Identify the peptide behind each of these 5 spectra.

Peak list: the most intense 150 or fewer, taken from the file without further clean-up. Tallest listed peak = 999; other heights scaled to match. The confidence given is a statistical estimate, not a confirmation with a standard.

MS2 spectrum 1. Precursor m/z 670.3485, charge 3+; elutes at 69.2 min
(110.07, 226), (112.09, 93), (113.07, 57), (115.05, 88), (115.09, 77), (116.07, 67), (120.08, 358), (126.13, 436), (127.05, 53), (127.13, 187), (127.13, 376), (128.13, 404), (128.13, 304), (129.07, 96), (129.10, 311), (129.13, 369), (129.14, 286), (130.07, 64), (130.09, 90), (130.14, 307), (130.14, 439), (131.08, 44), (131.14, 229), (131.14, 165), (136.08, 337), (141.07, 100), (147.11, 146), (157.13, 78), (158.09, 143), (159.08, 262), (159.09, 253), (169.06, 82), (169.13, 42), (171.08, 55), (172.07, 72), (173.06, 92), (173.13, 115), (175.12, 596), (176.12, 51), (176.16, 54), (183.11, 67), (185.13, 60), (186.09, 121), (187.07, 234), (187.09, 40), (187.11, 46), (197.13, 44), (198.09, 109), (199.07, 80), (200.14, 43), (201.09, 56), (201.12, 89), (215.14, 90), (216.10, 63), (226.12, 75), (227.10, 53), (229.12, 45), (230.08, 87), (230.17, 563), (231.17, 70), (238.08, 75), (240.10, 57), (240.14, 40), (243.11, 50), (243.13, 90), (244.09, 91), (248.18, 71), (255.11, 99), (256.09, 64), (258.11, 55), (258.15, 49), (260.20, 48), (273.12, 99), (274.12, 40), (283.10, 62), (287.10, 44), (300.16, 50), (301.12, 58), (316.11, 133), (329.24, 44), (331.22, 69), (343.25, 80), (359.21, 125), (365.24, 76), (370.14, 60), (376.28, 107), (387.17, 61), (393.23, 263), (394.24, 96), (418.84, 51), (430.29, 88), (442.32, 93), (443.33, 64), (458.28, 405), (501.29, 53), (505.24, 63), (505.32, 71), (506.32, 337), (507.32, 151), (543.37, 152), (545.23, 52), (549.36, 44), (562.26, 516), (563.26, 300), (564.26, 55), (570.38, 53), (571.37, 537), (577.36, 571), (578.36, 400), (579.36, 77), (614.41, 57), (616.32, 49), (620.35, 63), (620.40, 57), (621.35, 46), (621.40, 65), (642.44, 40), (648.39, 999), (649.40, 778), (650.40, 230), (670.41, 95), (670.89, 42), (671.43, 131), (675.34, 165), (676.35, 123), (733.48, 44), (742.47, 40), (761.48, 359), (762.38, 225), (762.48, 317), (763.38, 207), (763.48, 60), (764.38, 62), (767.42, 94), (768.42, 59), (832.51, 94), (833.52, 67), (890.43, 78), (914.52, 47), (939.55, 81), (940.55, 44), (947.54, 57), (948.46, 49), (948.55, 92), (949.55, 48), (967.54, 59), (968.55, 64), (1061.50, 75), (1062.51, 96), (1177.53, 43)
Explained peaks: 112.09: imm. R-NH3; 126.13: reporter ion; 127.13: reporter ion; 127.13: reporter ion; 128.13: reporter ion; 128.13: reporter ion; 129.13: reporter ion; 129.14: reporter ion; 130.14: reporter ion; 130.14: reporter ion; 131.14: reporter ion; 131.14: reporter ion; 136.08: imm. Y; 158.09: y1-NH3; 172.07: internal GGG; 175.12: y1; 176.12: y1 isotope; 230.08: internal DGG; 230.17: whole tag; 231.17: whole tag isotope; 240.14: internal SIG-H2O; 243.11: internal GGQ; 244.09: internal ADG; 258.15: internal SIG; 273.12: y2-NH3; 274.12: y2-NH3 isotope; 287.10: internal DGGG; 300.16: internal LAD; 301.12: internal ADGG; 365.24: a1; 387.17: y3-NH3; 393.23: b1; 394.24: b1 isotope; 505.24: y4; 506.32: b2; 507.32: b2 isotope; 545.23: y5-NH3; 549.36: a3; 562.26: y5; 563.26: y5 isotope; 564.26: y5 2nd isotope; 577.36: b3; 578.36: b3 isotope; 579.36: b3 2nd isotope; 620.40: a4; 621.40: a4 isotope; 648.39: b4; 649.40: b4 isotope; 650.40: b4 2nd isotope; 675.34: y6; 676.35: y6 isotope; 733.48: a5; 761.48: b5; 762.38: y7; 762.48: b5 isotope; 763.38: y7 isotope; 763.48: b5 2nd isotope; 764.38: y7 2nd isotope; 832.51: b6; 833.52: b6 isotope; 890.43: y8; 947.54: b7; 948.55: b7 isotope; 949.55: b7 2nd isotope; 1061.50: y11; 1062.51: y11 isotope
Suggested sequence: [+229.1629]-YLAALADGGGQSIGTNDR picked at isotope +1
Reliability: 99%
Chemical formula: C82[13C]4H139N24[15N]O30
Backbone bonds with an ion: 13 of 17
Observed mass: 2008.024 Da (M+1 peak)

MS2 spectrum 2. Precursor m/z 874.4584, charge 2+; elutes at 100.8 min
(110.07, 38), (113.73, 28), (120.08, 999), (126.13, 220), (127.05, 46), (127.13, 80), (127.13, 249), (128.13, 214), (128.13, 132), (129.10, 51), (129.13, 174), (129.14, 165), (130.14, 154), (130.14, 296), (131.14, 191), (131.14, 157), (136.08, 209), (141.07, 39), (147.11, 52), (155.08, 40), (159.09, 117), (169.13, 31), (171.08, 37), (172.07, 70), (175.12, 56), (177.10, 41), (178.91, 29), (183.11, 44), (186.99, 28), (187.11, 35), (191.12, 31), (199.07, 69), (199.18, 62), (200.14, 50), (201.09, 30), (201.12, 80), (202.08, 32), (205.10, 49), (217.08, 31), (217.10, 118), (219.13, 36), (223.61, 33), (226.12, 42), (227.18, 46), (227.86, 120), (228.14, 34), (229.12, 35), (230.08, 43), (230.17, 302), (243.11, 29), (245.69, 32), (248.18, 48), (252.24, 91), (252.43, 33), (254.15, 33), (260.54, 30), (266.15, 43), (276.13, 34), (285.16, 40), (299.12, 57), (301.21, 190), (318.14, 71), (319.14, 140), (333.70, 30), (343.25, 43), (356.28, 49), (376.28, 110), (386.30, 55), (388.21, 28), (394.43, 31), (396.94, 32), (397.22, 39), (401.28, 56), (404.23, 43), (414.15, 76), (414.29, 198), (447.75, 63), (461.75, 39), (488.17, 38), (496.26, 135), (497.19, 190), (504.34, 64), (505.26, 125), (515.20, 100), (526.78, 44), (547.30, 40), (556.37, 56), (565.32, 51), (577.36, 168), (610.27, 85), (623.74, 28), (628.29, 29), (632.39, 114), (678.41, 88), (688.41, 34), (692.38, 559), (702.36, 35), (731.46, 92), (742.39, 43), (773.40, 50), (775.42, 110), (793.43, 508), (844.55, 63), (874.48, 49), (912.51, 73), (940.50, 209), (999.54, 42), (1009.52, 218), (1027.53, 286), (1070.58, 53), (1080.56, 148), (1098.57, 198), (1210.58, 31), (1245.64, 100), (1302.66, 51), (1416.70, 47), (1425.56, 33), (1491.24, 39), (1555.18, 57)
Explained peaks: 120.08: imm. F; 126.13: reporter ion; 127.13: reporter ion; 127.13: reporter ion; 128.13: reporter ion; 128.13: reporter ion; 129.13: reporter ion; 129.14: reporter ion; 130.14: reporter ion; 130.14: reporter ion; 131.14: reporter ion; 131.14: reporter ion; 136.08: imm. Y; 172.07: internal GN; 177.10: internal FG-CO; 199.07: internal DT-H2O; 199.18: internal IL-CO; 200.14: internal NI-CO; 201.12: y2-H2O; 205.10: internal FG; 217.08: internal DT; 219.13: y2; 227.18: internal IL; 228.14: internal NI; 230.17: whole tag; 276.13: internal AFG; 285.16: internal GNI; 301.21: b1; 319.14: internal FGN; 386.30: a2; 414.29: b2; 577.36: b3; 692.38: b4; 775.42: b5-H2O; 793.43: b5; 912.51: a6; 940.50: b6; 999.54: a7; 1009.52: b7-H2O; 1027.53: b7; 1070.58: a8; 1080.56: b8-H2O; 1098.57: b8; 1245.64: b9; 1302.66: b10; 1416.70: b11
Suggested sequence: [+229.1629]-AIYDTFSAFGNILS
Reliability: 99%
Chemical formula: C79[13C]4H123N16[15N]O24
Precursor mass error: -0.5 ppm
Backbone bonds with an ion: 12 of 13
Source protein: Polyadenylate-binding protein (pAbp, P21187)
Observed mass: 1746.902 Da
Termini: one end was not made by the enzyme

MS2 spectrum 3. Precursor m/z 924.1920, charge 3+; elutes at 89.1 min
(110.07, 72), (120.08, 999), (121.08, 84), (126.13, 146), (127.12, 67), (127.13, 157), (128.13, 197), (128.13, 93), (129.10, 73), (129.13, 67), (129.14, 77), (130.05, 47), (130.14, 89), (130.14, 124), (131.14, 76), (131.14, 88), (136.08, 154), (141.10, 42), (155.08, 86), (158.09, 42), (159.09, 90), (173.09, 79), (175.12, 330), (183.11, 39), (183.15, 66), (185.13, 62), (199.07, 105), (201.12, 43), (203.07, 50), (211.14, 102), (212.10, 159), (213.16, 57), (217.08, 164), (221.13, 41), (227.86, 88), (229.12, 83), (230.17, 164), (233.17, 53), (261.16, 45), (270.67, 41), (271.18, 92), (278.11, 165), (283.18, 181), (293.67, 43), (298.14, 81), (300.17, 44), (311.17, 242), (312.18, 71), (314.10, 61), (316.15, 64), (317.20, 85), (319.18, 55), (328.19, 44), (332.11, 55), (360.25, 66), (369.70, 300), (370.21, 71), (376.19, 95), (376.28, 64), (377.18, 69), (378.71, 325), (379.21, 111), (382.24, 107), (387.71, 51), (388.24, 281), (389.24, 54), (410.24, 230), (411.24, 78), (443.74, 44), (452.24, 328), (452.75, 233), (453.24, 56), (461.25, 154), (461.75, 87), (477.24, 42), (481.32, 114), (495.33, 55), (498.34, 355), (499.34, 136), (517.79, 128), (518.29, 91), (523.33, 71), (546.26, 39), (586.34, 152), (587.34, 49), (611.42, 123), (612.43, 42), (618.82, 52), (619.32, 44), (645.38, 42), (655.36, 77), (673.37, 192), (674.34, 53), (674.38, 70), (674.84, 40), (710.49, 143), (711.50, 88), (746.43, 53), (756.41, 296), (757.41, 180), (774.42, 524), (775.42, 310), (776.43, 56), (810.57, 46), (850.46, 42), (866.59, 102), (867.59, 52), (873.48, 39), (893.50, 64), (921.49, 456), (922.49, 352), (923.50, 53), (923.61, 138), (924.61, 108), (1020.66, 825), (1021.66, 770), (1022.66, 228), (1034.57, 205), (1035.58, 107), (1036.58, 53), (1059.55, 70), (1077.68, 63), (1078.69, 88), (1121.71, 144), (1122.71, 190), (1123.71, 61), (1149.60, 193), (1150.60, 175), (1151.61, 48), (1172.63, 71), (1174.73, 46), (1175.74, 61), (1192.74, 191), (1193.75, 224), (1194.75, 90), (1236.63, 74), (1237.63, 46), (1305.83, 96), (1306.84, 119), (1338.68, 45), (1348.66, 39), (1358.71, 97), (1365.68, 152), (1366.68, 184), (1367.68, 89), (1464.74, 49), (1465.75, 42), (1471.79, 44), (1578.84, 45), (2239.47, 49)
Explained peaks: 120.08: imm. F; 121.08: imm. F isotope; 126.13: reporter ion; 127.12: reporter ion; 127.13: reporter ion; 128.13: reporter ion; 128.13: reporter ion; 129.13: reporter ion; 129.14: reporter ion; 130.14: reporter ion; 130.14: reporter ion; 131.14: reporter ion; 131.14: reporter ion; 155.08: internal PG; 158.09: y1-NH3; 173.09: internal AT; 175.12: y1; 183.15: internal IP-CO; 185.13: internal LA; 199.07: internal SE-H2O; 201.12: internal LD-CO; 203.07: internal DS; 211.14: internal IP; 212.10: internal PGG; 213.16: internal VL; 217.08: internal SE; 229.12: internal LD; 230.17: whole tag; 233.17: internal FL-CO; 261.16: internal FL; 271.18: y2-NH3; 298.14: internal LDS-H2O; 311.17: internal PGGV; 312.18: internal PGGV isotope; 314.10: internal DSE-H2O; 316.15: internal LDS; 317.20: b1; 332.11: internal DSE; 360.25: a2; 376.19: internal FLD; 388.24: b2; 389.24: b2 isotope; 410.24: internal PGGVV; 411.24: internal PGGVV isotope; 477.24: internal TFLD; 481.32: y4-NH3; 498.34: y4; 499.34: y4 isotope; 523.33: internal PGGVVI; 586.34: b4; 587.34: b4 isotope; 611.42: y5; 612.43: y5 isotope; 645.38: a5; 655.36: b5-H2O; 673.37: b5; 674.38: b5 isotope; 710.49: y6; 711.50: y6 isotope; 746.43: a6; 756.41: b6-H2O; 757.41: b6-H2O isotope; 774.42: b6; 775.42: b6 isotope; 776.43: b6 2nd isotope; 866.59: y8; 867.59: y8 isotope; 893.50: a7; 921.49: b7; 922.49: b7 isotope; 923.50: b7 2nd isotope; 1020.66: y10; 1021.66: y10 isotope; 1022.66: y10 2nd isotope; 1034.57: b8; 1035.58: b8 isotope; 1036.58: b8 2nd isotope; 1121.71: y11; 1122.71: y11 isotope; 1123.71: y11 2nd isotope; 1149.60: b9; 1150.60: b9 isotope; 1151.61: b9 2nd isotope; 1174.73: y12-H2O; 1175.74: y12-H2O isotope; 1192.74: y12; 1193.75: y12 isotope; 1194.75: y12 2nd isotope; 1236.63: b10; 1237.63: b10 isotope; 1305.83: y13; 1306.84: y13 isotope; 1365.68: b11; 1366.68: b11 isotope; 1367.68: b11 2nd isotope; 1464.74: b12; 1465.75: b12 isotope
Suggested sequence: [+229.1629]-SAPTSTFLDSEVLATPGGVVIPIIR picked at isotope +1
Reliability: 99%
Chemical formula: C123[13C]4H210N29[15N]O38
Backbone bonds with an ion: 19 of 24
Observed mass: 2769.554 Da (M+1 peak)

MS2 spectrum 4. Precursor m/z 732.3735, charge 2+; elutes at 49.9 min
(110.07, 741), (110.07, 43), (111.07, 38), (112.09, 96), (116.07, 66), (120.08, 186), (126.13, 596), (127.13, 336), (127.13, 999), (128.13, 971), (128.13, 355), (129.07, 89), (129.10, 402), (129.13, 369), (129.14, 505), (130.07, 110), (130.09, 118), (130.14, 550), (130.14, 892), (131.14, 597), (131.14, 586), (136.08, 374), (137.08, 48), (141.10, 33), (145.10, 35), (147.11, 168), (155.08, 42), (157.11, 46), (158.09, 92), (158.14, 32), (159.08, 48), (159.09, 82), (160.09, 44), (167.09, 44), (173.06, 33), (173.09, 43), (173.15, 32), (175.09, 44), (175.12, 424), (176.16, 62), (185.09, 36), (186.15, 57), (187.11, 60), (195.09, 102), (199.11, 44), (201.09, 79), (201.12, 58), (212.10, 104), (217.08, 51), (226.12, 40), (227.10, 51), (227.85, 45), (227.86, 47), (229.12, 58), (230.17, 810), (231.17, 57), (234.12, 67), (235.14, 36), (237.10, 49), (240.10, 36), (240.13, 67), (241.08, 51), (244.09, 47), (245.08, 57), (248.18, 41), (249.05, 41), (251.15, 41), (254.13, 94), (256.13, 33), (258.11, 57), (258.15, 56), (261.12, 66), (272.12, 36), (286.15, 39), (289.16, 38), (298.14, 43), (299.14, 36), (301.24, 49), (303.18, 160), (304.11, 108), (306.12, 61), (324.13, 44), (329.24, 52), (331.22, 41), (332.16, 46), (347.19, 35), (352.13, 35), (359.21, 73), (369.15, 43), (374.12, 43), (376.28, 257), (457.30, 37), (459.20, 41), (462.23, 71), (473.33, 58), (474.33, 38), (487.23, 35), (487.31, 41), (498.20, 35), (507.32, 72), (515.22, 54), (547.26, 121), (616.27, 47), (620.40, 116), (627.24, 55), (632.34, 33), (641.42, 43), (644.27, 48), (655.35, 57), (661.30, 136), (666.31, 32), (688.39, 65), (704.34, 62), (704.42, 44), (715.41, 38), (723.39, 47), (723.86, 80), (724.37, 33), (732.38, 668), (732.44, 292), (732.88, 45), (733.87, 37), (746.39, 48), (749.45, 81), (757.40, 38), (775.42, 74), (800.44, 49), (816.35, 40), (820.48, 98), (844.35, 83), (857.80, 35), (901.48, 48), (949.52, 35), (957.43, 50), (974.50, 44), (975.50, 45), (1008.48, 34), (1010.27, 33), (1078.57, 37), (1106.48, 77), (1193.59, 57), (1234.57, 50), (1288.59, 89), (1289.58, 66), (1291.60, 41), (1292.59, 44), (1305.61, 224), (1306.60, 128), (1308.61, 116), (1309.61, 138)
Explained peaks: 112.09: imm. R-NH3; 126.13: reporter ion; 127.13: reporter ion; 127.13: reporter ion; 128.13: reporter ion; 128.13: reporter ion; 129.13: reporter ion; 129.14: reporter ion; 130.14: reporter ion; 130.14: reporter ion; 131.14: reporter ion; 131.14: reporter ion; 230.17: whole tag; 231.17: whole tag isotope; 254.13: b2-NH3; 369.15: b3-NH3; 376.28: y1; 487.23: a4; 498.20: b4-NH3; 507.32: y2; 515.22: b4; 616.27: a5; 620.40: y3; 627.24: b5-NH3; 644.27: b5; 723.86: precursor-NH3^2; 724.37: precursor-NH3^2 isotope; 732.38: precursor^2; 732.88: precursor^2 isotope; 749.45: y4; 816.35: a7; 820.48: y5; 844.35: b7; 949.52: y6; 957.43: b8; 1078.57: y7; 1193.59: y8
Suggested sequence: NRDEEAELMK[+229.1629]
Reliability: 90%
Chemical formula: C57[13C]4H103N16[15N]O22S
Precursor mass error: +2.4 ppm
Backbone bonds with an ion: 8 of 9
Source protein: NADH dehydrogenase [ubiquinone] 1 alpha subcomplex subunit 13 (ND-B16.6, Q9W402)
Observed mass: 1462.732 Da

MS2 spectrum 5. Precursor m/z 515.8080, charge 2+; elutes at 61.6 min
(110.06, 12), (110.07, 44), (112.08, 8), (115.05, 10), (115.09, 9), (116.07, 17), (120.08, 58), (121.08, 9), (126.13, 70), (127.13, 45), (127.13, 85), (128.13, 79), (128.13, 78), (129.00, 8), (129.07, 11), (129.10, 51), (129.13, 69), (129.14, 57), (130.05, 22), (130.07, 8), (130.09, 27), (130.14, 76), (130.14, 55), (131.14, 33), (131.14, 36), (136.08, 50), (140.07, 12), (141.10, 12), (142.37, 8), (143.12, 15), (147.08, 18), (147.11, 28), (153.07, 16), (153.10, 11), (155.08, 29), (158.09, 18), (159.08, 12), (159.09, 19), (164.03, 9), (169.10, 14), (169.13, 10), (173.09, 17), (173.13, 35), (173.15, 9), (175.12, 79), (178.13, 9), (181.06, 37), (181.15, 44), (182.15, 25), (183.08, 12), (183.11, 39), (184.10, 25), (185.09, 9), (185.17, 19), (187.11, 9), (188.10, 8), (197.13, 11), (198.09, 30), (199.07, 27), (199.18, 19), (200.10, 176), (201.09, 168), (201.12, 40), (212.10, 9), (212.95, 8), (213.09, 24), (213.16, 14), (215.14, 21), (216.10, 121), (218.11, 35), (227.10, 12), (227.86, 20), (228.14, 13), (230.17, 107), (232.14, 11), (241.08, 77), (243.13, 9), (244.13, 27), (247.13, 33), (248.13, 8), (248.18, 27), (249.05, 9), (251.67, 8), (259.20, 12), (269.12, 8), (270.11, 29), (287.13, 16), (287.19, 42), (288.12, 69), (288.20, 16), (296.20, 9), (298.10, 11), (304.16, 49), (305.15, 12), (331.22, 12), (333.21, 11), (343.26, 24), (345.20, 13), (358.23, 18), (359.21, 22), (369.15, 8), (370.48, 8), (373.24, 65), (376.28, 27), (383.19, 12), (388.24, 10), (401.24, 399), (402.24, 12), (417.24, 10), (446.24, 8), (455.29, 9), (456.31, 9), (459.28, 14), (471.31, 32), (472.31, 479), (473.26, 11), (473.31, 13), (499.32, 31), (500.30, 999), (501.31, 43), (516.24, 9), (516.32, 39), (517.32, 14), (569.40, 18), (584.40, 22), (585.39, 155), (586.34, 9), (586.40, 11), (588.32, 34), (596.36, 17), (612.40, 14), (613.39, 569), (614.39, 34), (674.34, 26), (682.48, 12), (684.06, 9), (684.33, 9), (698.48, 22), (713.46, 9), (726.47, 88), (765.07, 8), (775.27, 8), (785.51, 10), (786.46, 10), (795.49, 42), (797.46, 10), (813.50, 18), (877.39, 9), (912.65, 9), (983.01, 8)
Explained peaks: 126.13: reporter ion; 127.13: reporter ion; 127.13: reporter ion; 128.13: reporter ion; 128.13: reporter ion; 129.13: reporter ion; 129.14: reporter ion; 130.14: reporter ion; 130.14: reporter ion; 131.14: reporter ion; 131.14: reporter ion; 173.13: internal LS-CO; 183.11: internal LS-H2O; 185.17: internal VI-CO; 188.10: internal SQ-CO; 198.09: internal SQ-H2O; 200.10: y2-H2O; 201.09: y2-NH3; 201.12: internal LS; 213.16: internal VI; 216.10: internal SQ; 218.11: y2; 230.17: whole tag; 259.20: a1; 287.13: y3-H2O; 287.19: b1; 288.12: y3-NH3; 305.15: y3; 373.24: a2; 401.24: b2; 402.24: b2 isotope; 472.31: a3; 473.31: a3 isotope; 500.30: b3; 501.31: b3 isotope; 585.39: a4; 586.40: a4 isotope; 596.36: b4-NH3; 613.39: b4; 614.39: b4 isotope; 698.48: a5; 726.47: b5; 785.51: a6; 795.49: b6-H2O; 813.50: b6
Suggested sequence: [+229.1629]-GNVILSQA
Reliability: 98%
Chemical formula: C42[13C]4H80N11[15N]O14
Precursor mass error: -0.7 ppm
Backbone bonds with an ion: 6 of 7
Source protein: Histone H2A.v (His2Av, P08985)
Observed mass: 1029.601 Da
Termini: one end was not made by the enzyme

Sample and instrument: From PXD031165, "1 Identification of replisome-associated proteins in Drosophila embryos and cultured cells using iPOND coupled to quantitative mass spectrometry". The sample was taken from Drosophila melanogaster. The sample: extract: iPOND streptavidin pull-down of EdU-labelled nascent chromatin; multiplexed conditions: EdU pulse and thymidine chase replicates. Protease for the digest: trypsin. Fragmentation = HCD.